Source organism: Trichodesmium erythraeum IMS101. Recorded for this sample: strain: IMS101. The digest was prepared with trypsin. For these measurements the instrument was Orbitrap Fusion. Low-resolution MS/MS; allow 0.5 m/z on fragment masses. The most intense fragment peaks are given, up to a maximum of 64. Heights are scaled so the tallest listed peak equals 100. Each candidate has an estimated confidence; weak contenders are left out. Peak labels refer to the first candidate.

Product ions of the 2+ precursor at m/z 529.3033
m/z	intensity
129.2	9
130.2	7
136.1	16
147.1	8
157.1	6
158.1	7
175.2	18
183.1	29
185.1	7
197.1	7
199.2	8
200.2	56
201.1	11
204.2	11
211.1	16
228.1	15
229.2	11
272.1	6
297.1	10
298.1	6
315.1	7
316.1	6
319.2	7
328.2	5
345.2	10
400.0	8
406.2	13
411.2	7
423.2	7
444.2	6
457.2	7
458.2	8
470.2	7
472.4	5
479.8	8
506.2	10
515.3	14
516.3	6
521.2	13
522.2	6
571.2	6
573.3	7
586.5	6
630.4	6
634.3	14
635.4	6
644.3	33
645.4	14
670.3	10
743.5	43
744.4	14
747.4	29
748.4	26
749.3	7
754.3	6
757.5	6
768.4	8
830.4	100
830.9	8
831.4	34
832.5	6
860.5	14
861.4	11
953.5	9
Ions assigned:
mz,ion
175.2,y1 +R
345.2,y3 +VA
444.2,y4 +V
515.3,y5 +A
644.3,y6 +E
743.5,y7 +V
830.4,y8 +S
472.4,y9 2+ +L
228.1,b2 +NL
315.1,b3 +S
157.1,y1-H2O
158.1,y1-NH3
328.2,y3-NH3
211.1,b2-NH3
297.1,b3-H2O
200.2,a2
516.3,y5 iso1
645.4,y6 iso1
744.4,y7 iso1
Proposed sequence: NLSVEAVVAR
Conf.: firm, 99%
PTMs: none | Chemical formula: C45H80N14O15 | Calculated mass: 1056.5928 Da | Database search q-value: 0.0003 | From protein: DUF928 domain-containing protein (Tery_0229, Q119V7) | Measured neutral mass: 1056.592 Da | Residues the ladder does not order: V8-A9